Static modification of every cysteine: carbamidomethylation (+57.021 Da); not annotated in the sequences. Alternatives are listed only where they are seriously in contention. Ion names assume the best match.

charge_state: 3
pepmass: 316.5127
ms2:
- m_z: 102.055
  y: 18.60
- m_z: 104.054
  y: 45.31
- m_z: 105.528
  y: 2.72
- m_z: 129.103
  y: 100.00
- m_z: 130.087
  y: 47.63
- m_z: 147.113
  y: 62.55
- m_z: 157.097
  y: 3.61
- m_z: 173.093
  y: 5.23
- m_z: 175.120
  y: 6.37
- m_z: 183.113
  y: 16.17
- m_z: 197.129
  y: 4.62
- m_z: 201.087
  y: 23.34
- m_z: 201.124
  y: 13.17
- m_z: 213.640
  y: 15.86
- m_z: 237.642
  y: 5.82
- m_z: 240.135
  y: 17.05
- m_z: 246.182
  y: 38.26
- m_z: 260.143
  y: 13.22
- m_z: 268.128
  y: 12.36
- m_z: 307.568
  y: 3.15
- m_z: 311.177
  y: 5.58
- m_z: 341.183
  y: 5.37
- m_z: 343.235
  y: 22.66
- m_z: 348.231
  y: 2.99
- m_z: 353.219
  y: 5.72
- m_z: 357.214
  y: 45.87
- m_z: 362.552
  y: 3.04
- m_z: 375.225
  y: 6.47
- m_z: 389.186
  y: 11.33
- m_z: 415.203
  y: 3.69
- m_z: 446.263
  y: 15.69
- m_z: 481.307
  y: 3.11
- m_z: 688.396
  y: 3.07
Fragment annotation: 129.103 is y1-H2O, 147.113 is y1, 130.087 is y1-NH3, 357.214 is y3-H2O, 104.054 is Imm-M, 246.182 is y2, 201.087 is internal-AE, 102.055 is Imm-E, 446.263 is y4, 260.143 is b2, 389.186 is b3, 375.225 is y3, 173.093 is internal-AE-CO, 688.396 is y6
Proposed sequence: MKEIAEVK 0.99
Mods: none
Elemental formula: C41H74N10O13S
Precursor error: +0.5 ppm
Intensity explained: 74%
Measured neutral mass: 946.516 Da

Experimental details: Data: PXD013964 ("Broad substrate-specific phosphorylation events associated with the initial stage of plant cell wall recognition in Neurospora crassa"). The biological material was derived from Neurospora crassa. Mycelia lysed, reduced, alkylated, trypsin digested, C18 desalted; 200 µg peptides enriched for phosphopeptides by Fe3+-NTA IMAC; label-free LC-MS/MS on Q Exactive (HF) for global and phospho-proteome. Cleaved with trypsin.